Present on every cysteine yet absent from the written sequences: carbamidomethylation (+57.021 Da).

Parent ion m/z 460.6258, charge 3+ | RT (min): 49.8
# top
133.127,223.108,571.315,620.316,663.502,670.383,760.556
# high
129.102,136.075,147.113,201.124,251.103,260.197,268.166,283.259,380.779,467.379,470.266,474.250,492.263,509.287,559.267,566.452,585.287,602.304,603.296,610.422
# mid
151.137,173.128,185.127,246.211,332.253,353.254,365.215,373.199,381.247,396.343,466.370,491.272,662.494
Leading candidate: K(+4.03)EETQPPVALK(+4.03)K(+4.03) (very high)
Formula: C61H94[2H]12N16O19
Precursor mass error: -1.3 ppm
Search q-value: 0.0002
Source protein: SERPINE1 mRNA-binding protein 1 (SERBP1, Q8NC51)
Location: 92-103
Neutral mass: 1378.856 Da
Interpreted peaks: 133.127 (y1-H2O), 151.137 (y1), 268.166 (internal-PVA), 283.259 (y2), 332.253 (y6++), 373.199 (b3-H2O), 380.779 (y7++), 381.247 (internal-PVAL), 396.343 (y3), 467.379 (y4), 474.250 (b4-H2O), 492.263 (b4), 566.452 (y5), 602.304 (b5-H2O), 603.296 (b5-NH3), 610.422 (internal-PPVALK(+4.03)), 620.316 (b5), 663.502 (y6), 760.556 (y7)

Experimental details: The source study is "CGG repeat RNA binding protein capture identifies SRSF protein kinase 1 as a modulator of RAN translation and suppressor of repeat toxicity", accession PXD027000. Organism: Homo sapiens. Sample details: strain: HEK293T; material: cells; extract: FLAG pull-down of PP7-tagged RNA. The proteins had been digested by trypsin. Fragmentation was carried out by HCD, with Orbitrap Fusion as the instrument.